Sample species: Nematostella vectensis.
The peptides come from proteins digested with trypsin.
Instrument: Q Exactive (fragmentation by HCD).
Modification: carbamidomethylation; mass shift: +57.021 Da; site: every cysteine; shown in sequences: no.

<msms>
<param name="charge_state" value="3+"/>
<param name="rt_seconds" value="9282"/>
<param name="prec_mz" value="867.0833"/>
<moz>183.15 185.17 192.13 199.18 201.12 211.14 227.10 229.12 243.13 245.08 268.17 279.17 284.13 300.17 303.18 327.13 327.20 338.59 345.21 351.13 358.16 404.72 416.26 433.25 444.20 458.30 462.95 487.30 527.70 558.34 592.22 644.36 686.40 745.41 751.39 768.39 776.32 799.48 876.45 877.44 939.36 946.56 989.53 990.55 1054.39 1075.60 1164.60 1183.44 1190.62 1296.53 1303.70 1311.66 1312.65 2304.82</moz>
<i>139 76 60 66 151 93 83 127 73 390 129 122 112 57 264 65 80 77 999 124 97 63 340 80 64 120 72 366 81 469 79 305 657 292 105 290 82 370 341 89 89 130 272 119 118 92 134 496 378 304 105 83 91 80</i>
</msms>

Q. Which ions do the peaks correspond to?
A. 201.12 (internal ID-28), 229.12 (internal ID), 243.13 (internal EL), 245.08 (internal ED), 303.18 (y(2)), 358.16 (internal DEL), 416.26 (y(3)), 487.30 (y(4)), 527.70 (b(8)^2+), 558.34 (y(5)), 592.22 (b(9)^2+), 686.40 (y(6)), 776.32 (b(6)), 799.48 (y(7)), 939.36 (b(7)), 946.56 (y(8)), 1054.39 (b(8)), 1075.60 (y(9)), 1183.44 (b(9)), 1190.62 (y(10)), 1296.53 (b(10)), 1303.70 (y(11))

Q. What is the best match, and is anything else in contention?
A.
1. RCNTEDYDELIDEFIQAALQR | 99%

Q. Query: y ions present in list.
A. y2, y3, y4, y5, y6, y7, y8, y9, y10 and y11.

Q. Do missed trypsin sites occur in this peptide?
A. The enzyme failed to cut after R1, giving a count of 1.